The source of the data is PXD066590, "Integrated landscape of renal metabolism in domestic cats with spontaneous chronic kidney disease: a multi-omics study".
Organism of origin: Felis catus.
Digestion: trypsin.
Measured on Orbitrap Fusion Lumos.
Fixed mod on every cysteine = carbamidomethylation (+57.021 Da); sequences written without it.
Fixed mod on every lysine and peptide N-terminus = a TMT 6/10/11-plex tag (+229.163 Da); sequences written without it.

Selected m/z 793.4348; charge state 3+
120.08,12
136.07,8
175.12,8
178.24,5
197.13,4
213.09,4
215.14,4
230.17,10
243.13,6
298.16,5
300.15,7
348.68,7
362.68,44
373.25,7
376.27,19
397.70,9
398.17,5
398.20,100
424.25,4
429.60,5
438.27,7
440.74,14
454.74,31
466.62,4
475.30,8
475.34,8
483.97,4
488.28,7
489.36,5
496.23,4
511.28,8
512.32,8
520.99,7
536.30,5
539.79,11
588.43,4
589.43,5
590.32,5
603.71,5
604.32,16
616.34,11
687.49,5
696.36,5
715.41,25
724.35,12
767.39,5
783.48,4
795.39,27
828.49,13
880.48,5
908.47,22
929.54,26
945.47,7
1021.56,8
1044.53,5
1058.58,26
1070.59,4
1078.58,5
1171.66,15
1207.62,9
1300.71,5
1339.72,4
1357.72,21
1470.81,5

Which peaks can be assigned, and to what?
175.12 is y1 +R | 373.25 is y3 +VV | 488.28 is y4 +D | 616.34 is y5 +Q | 715.41 is y6 +V | 828.49 is y7 +L | 929.54 is y8 +T | 1058.58 is y9 +E | 1171.66 is y10 +L | 1300.71 is y11 +E | 1357.72 is y12 +G | 1470.81 is y13 +L | 424.25 is b2 +GH | 298.16 is b5++ +GGG | 724.35 is b6 +E | 362.68 is b6++ | 795.39 is b7 +A | 398.20 is b7++ | 908.47 is b8 +L | 454.74 is b8++ | 1021.56 is b9 +L | 511.28 is b9++ | 1078.58 is b10 +G | 539.79 is b10++ | 1207.62 is b11 +E | 604.32 is b11++ | 1339.72 is y12-H2O | 1044.53 is b19-NH3++ | 696.36 is a6 | 767.39 is a7 | 880.48 is a8 | 197.13 is int TL-H2O | 215.14 is int TL | 243.13 is int EL | 300.15 is int LGE | 230.17 is whole tag

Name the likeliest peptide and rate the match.
GHGGGEALLGELETLVQDVVR (confident, 99%)

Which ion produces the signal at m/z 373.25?
That's y3 at m/z 373.25, in other words the last 3 residues (VVR), charge 1+.

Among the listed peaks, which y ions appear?
y1, y3, y4, y5, y6, y7, y8, y9, y10, y11, y12 and y13.

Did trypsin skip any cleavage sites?
The peptide contains none.